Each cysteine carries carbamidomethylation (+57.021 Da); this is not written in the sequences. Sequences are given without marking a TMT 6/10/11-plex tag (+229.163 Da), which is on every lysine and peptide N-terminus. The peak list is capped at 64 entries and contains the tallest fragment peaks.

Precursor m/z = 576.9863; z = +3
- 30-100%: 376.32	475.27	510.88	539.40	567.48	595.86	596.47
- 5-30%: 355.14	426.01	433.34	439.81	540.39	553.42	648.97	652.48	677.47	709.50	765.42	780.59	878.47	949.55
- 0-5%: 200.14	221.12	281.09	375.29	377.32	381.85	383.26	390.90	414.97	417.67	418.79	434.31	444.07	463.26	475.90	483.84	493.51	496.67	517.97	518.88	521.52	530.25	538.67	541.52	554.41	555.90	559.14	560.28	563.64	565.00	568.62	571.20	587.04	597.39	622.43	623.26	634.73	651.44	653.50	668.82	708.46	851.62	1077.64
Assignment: EAM[Oxidation]MGLAQLYK, 40%; alternatively EAMM[Oxidation]GLAQLYK, 30%; alternatively EAMM[Oxidation]GLAQIYK, 30%
Precursor neutral mass: 1727.937 Da
Fragment ions, assuming the first: b4 2+ 355.14 | y1 376.32 | y1 isotope 377.32 | y4 2+ 390.90 | b6 2+ 439.81 | b7 2+ 475.27 | y7 2+ 510.88 | y2 539.40 | y2 isotope 540.39 | b9 2+ 595.86 | y3 652.48 | y3 isotope 653.50 | b10 2+ 677.47 | b4 708.46 | b5 765.42 | y4 780.59 | y5 851.62 | b6 878.47 | b7 949.55 | b8 1077.64

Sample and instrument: Material from Homo sapiens was analysed. The sample: run type: fraction series; strain: Jurkat; material: cells; health: T-cell acute lymphoblastic leukemia cell line; time: 4 hours; tmt channels: vehicle (DMSO) x3, ALV1 1 µM, ALV2 1 µM; fraction: 24. Proteolysis was carried out with trypsin. Spectra were recorded on Orbitrap Fusion Lumos using CID fragmentation. The fragment scans are low resolution (about ±0.5 m/z).